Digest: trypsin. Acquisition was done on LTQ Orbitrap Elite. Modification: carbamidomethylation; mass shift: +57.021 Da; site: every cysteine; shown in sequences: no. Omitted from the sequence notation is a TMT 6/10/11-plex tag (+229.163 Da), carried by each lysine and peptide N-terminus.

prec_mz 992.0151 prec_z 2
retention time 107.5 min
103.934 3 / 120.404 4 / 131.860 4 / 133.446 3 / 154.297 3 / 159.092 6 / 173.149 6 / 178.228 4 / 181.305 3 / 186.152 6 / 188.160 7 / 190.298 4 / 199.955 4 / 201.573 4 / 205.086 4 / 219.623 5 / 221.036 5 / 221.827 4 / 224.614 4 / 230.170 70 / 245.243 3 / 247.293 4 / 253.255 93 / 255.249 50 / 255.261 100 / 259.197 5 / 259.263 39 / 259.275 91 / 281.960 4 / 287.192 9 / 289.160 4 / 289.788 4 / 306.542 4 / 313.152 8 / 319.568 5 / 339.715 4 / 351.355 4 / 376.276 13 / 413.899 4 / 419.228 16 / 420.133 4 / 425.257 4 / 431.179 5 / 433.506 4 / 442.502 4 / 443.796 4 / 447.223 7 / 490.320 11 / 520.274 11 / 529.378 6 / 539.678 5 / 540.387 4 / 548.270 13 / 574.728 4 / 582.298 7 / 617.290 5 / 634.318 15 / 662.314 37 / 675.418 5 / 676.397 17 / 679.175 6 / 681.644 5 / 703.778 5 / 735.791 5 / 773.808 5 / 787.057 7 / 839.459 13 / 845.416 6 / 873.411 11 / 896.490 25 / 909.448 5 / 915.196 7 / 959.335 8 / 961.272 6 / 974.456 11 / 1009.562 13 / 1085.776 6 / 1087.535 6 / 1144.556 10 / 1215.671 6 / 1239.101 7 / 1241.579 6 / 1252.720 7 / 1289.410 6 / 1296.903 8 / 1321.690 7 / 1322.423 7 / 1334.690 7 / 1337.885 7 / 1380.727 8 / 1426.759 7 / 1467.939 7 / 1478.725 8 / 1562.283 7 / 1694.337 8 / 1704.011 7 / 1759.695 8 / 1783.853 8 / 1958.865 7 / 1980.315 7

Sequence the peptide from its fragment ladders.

The precursor ion at m/z 992.0151 carries charge 2+, so its neutral mass is 1982.016 Da.

y series, read from the C-terminus, beginning at water plus a proton (19.018):
y1 376.276: +357.258 = K(+229.16)
y2 490.320: +114.044 = N
y3 676.397: +186.077 = W
y4 839.459: +163.062 = Y
y5 896.490: +57.031 = G
y6 1009.562: +113.072 = L/I
y(n) 1321.690: +312.128 = an unassigned stretch
The whole peptide (MH+) lies 661.33 above the last y ion, matching an unassigned stretch

Take a proton (1.007) as the start and read the b series from the N-terminus:
b1 287.192: +286.185 = G with the terminal +229.16
b2 447.223: +160.031 = C(+57.02)
b3 548.270: +101.047 = T
b4 662.314: +114.044 = N
b6 873.411: +211.097 = a gap that could be N + P
b7 974.456: +101.045 = T
b8 1087.535: +113.079 = L/I
b9 1144.556: +57.021 = G

Result: GCTN[gap 211.097]TLGYWNK, incomplete where a mass is shown. L = Leu or Ile.

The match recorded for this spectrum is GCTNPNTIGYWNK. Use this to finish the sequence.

211.097 = PN (calculated 211.096)
Total: 1982.009 Da calculated, 1982.016 Da from the precursor.

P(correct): 99%
Ions assigned: 159.092 imm W; 230.170 whole tag; 259.197 a1; 287.192 b1; 313.152 TNP internal; 376.276 y1; 419.228 a2; 447.223 b2; 490.320 y2; 520.274 a3; 548.270 b3; 634.318 a4; 662.314 b4; 676.397 y3; 839.459 y4; 845.416 a6; 873.411 b6; 896.490 y5; 974.456 b7; 1009.562 y6; 1087.535 b8; 1144.556 b9; 1321.690 y9